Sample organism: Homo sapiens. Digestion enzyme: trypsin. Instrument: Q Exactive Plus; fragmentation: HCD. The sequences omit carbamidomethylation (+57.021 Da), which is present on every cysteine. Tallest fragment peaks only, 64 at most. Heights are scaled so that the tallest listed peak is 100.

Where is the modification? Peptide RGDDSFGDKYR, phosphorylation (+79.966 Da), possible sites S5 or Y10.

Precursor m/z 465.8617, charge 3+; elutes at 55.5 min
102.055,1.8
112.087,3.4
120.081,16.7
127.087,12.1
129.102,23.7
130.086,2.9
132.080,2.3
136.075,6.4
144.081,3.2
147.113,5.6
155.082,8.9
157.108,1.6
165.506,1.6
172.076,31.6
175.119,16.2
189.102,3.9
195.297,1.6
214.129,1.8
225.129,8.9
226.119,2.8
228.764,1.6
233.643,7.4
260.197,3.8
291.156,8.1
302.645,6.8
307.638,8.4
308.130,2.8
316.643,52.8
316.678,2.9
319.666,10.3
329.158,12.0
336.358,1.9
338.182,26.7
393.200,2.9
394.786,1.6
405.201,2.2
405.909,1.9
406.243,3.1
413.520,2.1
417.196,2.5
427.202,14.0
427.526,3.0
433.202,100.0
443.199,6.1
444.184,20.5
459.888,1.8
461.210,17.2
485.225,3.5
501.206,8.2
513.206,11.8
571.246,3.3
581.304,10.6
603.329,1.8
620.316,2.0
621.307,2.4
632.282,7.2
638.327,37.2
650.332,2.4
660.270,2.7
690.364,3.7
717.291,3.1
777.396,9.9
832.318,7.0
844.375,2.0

With the modification at S5, the peptide reads RGDDS[+79.9663]FGDKYR. Agreement with y(2) at 338.182, y(4) at 581.304 and y(5) at 638.327 is found for S5 but not for Y10.

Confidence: 99%
Identified fragments: imm. R-NH3 at 112.09; imm. F at 120.08; imm. Y at 136.08; y(1)-H2O at 157.11; y(1) at 175.12; b(2) at 214.13; y(3)-NH3^2+ at 225.13; y(3)^2+ at 233.64; y(4)^2+ at 291.16; y(5)^2+ at 319.67; b(3) at 329.16; y(2) at 338.18; y(6)^2+ at 393.20; precursor-H3PO4^3+ at 433.20; b(4) at 444.18; y(8)-H3PO4^2+ at 485.23; b(5)-H3PO4 at 513.21; y(10)-H3PO4^2+ at 571.25; y(4) at 581.30; y(5)-H2O at 620.32; y(5) at 638.33; b(6)-H3PO4 at 660.27; b(7)-H3PO4 at 717.29; b(8)-H3PO4 at 832.32